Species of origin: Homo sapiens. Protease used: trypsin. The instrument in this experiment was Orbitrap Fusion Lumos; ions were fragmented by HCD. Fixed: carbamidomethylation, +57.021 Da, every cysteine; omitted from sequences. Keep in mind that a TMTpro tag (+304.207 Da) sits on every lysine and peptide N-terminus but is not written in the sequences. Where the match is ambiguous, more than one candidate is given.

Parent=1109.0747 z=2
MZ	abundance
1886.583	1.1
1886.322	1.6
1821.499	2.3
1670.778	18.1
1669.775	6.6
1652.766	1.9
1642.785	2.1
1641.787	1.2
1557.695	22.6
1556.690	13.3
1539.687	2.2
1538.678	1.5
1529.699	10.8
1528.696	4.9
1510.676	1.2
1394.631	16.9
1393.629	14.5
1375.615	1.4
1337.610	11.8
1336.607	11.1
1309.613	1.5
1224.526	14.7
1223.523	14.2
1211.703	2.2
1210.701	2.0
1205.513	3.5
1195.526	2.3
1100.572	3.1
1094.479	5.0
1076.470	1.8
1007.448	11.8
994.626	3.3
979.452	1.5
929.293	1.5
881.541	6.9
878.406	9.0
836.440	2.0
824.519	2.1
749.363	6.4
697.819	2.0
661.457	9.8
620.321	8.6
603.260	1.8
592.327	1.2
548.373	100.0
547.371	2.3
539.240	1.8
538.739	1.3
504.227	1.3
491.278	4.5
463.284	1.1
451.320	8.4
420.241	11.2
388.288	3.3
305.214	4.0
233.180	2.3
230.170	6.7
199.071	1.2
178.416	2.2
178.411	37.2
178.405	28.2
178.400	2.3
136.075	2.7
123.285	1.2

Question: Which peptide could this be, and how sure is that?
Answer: {"DAEEEESELGYIPK": "99%"}

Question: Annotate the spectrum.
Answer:
  136.075 imm Y
  305.214 intact tag
  420.241 b1
  451.320 y1
  463.284 a2
  491.278 b2
  548.373 y2
  592.327 a3
  620.321 b3
  661.457 y3
  749.363 b4
  824.519 y4
  878.406 b5
  881.541 y5
  979.452 a6
  994.626 y6
  1007.448 b6
  1076.470 b7-H2O
  1094.479 b7
  1195.526 a8
  1205.513 b8-H2O
  1210.701 y8
  1211.703 y8 isotope
  1223.523 b8
  1224.526 b8 isotope
  1336.607 b9
  1337.610 b9 isotope
  1375.615 b10-H2O
  1393.629 b10
  1394.631 b10 isotope
  1528.696 a11
  1538.678 b11-H2O
  1539.687 b11-H2O isotope
  1556.690 b11
  1557.695 b11 isotope
  1641.787 a12
  1642.785 a12 isotope
  1669.775 b12

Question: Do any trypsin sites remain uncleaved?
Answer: Zero missed sites.